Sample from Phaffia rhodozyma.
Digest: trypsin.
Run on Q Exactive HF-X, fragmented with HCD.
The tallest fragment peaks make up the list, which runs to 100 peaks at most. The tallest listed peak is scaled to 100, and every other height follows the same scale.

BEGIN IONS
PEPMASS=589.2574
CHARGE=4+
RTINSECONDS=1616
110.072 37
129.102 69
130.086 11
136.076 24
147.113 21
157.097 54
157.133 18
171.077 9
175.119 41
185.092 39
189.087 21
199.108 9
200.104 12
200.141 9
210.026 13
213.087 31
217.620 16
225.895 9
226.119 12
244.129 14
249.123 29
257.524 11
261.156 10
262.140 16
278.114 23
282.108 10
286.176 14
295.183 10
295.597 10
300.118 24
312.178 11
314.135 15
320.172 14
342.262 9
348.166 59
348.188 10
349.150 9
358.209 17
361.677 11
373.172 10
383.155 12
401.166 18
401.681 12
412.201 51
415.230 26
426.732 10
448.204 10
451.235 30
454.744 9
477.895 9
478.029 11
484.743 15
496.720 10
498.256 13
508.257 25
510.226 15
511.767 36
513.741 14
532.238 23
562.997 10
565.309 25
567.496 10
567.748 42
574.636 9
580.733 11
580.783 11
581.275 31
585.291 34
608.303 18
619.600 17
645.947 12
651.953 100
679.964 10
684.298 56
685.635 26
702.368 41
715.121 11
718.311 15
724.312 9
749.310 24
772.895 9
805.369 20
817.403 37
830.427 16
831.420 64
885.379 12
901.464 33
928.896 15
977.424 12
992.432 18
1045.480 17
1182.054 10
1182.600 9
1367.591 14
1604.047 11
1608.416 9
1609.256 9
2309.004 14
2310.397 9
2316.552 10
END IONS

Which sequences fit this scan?
SPDTPSC[Carbamidomethyl]GGKPTC[Carbamidomethyl]ADTHSWHR [confident, 99%]

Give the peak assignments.
y_1 +R 175.119
y_2 +H 312.178
y_3 +W 498.256
y_4 +S 585.291
y_5^2 +H 361.677
y_6^2 +T 412.201
y_11 1367.591
y_11^2 684.298
y_14^2 +GGK 805.369
y_17^2 +PSC[Carbamidomethyl] 977.424
y_17^3 651.953
y_18^3 +T 685.635
y_20^4 +PD 567.496
b_2 +SP 185.092
b_3 +D 300.118
b_4 +T 401.166
y_8-NH3 992.432
y_8-NH3^2 496.720
b_3-H2O 282.108
b_4-H2O 383.155
a_2 157.097
a_4 373.172
int. PDT 314.135
imm. H 110.072